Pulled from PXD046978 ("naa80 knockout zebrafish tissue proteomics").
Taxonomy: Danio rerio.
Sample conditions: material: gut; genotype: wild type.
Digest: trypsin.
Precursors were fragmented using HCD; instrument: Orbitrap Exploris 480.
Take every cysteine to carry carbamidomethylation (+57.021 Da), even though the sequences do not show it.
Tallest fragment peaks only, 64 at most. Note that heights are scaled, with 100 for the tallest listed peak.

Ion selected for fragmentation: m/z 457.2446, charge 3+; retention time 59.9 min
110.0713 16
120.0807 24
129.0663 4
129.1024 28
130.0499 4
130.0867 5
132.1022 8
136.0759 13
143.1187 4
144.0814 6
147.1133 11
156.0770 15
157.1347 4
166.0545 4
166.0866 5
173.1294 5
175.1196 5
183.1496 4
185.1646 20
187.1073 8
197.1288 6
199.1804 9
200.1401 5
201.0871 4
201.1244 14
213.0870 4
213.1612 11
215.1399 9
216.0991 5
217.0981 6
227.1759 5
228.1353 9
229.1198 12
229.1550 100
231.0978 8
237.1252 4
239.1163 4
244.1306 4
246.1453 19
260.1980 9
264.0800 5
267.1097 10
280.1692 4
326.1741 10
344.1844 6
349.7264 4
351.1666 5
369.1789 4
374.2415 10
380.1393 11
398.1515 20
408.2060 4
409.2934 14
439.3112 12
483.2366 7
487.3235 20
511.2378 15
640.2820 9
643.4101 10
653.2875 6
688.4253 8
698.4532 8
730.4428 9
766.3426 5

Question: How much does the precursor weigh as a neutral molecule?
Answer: Result 1368.712 Da; calc: (m/z − 1.00728) × 3.

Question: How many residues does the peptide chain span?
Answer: 12 amino acid residues.

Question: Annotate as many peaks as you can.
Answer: y1-H2O (129.1024); b3 (398.1515); y4 (487.3235); immonium H (110.0713); b4 (511.2378); b3-H2O (380.1393); y1 (147.1133); y3 (374.2415); b2 (267.1097); y6 (643.4101); b5 (640.2820); y7 (730.4428); y2 (260.1980); a4 (483.2366); y1-NH3 (130.0867); a2 (239.1163); int(SGV) (244.1306)

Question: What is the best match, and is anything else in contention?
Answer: HEMIESGVINLK
Confidence in the match: very high, 99%
Competing matches: none

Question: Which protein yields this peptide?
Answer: ATP synthase subunit beta (atp5f1b, A8WGC6), residues 237 to 248.

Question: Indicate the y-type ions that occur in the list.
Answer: y1, y2, y3, y4, y6 and y7.